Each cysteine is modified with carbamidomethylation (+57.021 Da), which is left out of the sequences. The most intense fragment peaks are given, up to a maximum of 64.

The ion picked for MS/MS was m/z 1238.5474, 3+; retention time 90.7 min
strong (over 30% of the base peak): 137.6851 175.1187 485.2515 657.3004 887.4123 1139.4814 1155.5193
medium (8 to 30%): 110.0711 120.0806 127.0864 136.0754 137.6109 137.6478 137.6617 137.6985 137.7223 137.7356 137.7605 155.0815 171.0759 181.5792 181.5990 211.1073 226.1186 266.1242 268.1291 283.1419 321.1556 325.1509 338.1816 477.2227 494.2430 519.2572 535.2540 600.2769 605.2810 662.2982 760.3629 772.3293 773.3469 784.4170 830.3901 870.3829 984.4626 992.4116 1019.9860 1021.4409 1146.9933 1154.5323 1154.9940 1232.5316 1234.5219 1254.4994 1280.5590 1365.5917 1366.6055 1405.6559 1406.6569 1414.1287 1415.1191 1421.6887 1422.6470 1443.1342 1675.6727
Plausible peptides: {"GPQGHQGPAGPP(ox)GPPGPP(ox)GP(ox)PGVSGGGYDFGYDGDFYR": 0.25, "GPQGHQGPAGPP(ox)GPPGP(ox)PGPP(ox)GVSGGGYDFGYDGDFYR": 0.25, "GPQGHQGPAGPP(ox)GPPGPPGP(ox)P(ox)GVSGGGYDFGYDGDFYR": 0.10, "GPQGHQGPAGPP(ox)GPPGP(ox)P(ox)GPPGVSGGGYDFGYDGDFYR": 0.10, "none of these": 0.30}
These differ only in where the modification sits.
Measured neutral mass: 3712.620 Da
Assigned peaks (first sequence): 110.07 [H immonium] | 120.08 [F immonium] | 127.09 [a_2] | 136.08 [Y immonium] | 155.08 [b_2] | 171.08 [int P(ox)G] | 175.12 [y_1] | 211.11 [int PP(ox)] | 226.12 [int PQ] | 266.12 [int HQ] | 268.13 [int GPP(ox)] | 283.14 [b_3] | 321.16 [y_2-NH3] | 325.15 [int GPP(ox)G] | 338.18 [y_2] | 477.22 [b_5] | 485.25 [y_3] | 519.26 [int PP(ox)GPPG] | 535.25 [int PGPP(ox)GP(ox)] | 600.28 [y_4] | 605.28 [b_6] | 657.30 [y_5] | 662.30 [b_7] | 772.33 [y_6] | 830.39 [b_9] | 870.38 [b_10-NH3] | 887.41 [b_10] | 984.46 [b_11] | 992.41 [y_8] | 1019.99 [b_23(2+)] | 1021.44 [y_19(2+)] | 1139.48 [y_9] | 1154.53 [b_13] | 1154.99 [y_22(2+)] | 1232.53 [p-H2O(3+)] | 1254.50 [y_10] | 1280.56 [y_25(2+)] | 1365.59 [y_27(2+)] | 1405.66 [b_16] | 1406.66 [b_16 13C] | 1414.13 [y_28(2+)] | 1675.67 [y_15]

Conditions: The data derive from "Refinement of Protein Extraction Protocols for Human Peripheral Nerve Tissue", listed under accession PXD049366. The sample was prepared from Homo sapiens. Recorded for this sample: material: sural nerve tissue, fresh frozen; extract: 8 M urea, Bioruptor sonication. Protein digestion was performed with trypsin. Instrument: Orbitrap Eclipse; fragmentation: HCD.